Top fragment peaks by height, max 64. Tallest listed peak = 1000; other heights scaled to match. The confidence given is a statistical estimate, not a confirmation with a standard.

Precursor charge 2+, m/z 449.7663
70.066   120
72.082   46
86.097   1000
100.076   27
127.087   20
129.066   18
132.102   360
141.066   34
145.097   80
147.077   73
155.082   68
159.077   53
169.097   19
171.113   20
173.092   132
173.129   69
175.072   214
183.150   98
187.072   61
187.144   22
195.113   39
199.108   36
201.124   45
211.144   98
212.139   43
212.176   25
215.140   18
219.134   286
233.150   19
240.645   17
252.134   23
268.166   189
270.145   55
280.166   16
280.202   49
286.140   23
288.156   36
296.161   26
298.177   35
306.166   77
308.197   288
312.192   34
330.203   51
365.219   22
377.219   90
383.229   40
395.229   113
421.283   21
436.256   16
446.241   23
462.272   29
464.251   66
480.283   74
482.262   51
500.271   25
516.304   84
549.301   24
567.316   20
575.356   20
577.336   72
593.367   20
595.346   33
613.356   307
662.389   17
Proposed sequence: ATIPPISSL, probability 0.99
Modified residues: none | Elemental formula: C41H71N9O13 | Monoisotopic mass: 897.5171 Da | Precursor error: +1.0 ppm | Explained intensity: 80% | Cleavages seen: 7 of 8 | Protein match: Protein MMS22-like (MMS22L, Q6ZRQ5) | Measured neutral mass: 897.518 Da
Peak assignments: 70.066 (imm. P), 86.097 (imm. L/I), 132.102 (y1), 145.097 (a2), 147.077 (internal-SS-CO), 155.082 (b2-H2O), 173.092 (b2), 175.072 (internal-SS), 183.150 (internal-IP-CO), 187.144 (internal-TI-CO), 195.113 (internal-PP), 201.124 (y2-H2O), 211.144 (internal-IP), 215.140 (internal-TI), 219.134 (y2), 268.166 (b3-H2O), 280.166 (internal-PIS-H2O), 288.156 (y3-H2O), 298.177 (internal-PIS), 306.166 (y3), 308.197 (internal-IPP), 312.192 (internal-TIP), 365.219 (b4-H2O), 383.229 (b4), 395.229 (internal-PPIS), 421.283 (internal-IPPI), 462.272 (b5-H2O), 480.283 (b5), 482.262 (internal-PPISS), 516.304 (y5), 575.356 (b6-H2O), 593.367 (b6), 595.346 (y6-H2O), 613.356 (y6), 662.389 (b7-H2O)

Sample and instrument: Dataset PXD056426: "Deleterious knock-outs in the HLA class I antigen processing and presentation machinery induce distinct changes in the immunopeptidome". Species sampled: Homo sapiens. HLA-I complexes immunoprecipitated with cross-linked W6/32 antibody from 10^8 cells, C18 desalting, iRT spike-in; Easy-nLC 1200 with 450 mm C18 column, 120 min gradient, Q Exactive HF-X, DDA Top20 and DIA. Experimental condition: strain: HAP1; material: cultured cells; extract: HLA class I immunopeptides (W6/32 immunoprecipitation). Note that the peptides were measured with no protease digestion. Fragmentation technique: HCD.